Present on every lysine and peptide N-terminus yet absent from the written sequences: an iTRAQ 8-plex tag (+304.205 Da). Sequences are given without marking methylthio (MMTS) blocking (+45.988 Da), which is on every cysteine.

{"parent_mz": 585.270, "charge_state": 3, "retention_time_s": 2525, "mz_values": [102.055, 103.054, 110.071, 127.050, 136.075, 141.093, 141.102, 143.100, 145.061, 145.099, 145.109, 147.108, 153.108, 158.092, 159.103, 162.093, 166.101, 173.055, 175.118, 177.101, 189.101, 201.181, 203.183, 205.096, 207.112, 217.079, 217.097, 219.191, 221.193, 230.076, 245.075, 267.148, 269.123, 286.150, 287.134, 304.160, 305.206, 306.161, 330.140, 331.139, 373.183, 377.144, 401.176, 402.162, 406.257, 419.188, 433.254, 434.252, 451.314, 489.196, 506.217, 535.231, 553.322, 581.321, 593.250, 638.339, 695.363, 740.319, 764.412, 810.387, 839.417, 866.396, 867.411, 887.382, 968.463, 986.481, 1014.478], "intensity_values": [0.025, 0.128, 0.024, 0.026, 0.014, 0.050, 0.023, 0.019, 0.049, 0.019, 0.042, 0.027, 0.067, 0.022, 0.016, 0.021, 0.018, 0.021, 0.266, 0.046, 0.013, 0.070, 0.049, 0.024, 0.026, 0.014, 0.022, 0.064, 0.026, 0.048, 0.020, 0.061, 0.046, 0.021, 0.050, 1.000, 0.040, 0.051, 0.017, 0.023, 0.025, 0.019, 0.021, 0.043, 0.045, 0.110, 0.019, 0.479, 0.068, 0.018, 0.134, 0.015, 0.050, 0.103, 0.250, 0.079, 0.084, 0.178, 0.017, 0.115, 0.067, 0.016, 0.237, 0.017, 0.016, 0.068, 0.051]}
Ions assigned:
mz,ion
102.06,imm. E
145.06,int. GN[+0.9840]-28
158.09,y1-17
173.06,int. GN[+0.9840]
175.12,y1
177.10,int. FG-28
205.10,int. FG
217.08,int. N[+0.9840]E-28
230.08,int. GGN[+0.9840]
245.08,int. N[+0.9840]E
286.15,y2-18
287.13,y2-17
304.16,y2
377.14,int. FGGN[+0.9840]
401.18,y3-18
402.16,y3-17
406.26,a1
419.19,y3
434.25,b1
489.20,y4-17
506.22,y4
553.32,a2
581.32,b2
593.25,y5
638.34,b3
695.36,b4
740.32,y6
810.39,b5
839.42,a6
867.41,b6
887.38,y7
986.48,a7
1014.48,b7
Suggested sequence: EFGGN[+0.9840]GFFSSN[+0.9840]ER
Est. probability: 0.99
Not ruled out: none in contention
Modifications: deamidation on N5 and deamidation on N11
Source protein: GLIPR1-like protein 1 (GLIPR1L1, A0A0V1FPM9)
Observed mass: 1752.788 Da
Order taken from the database: none

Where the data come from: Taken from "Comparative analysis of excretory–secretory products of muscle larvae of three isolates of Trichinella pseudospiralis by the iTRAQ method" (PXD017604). The sample derives from Trichinella pseudospiralis. Conditions of this sample: material: excretory-secretory products of muscle larvae; time: muscle larva stage; isolates mixed: USA, Australia, Russia (2 channels each). Digest: trypsin. Source instrument: Q Exactive.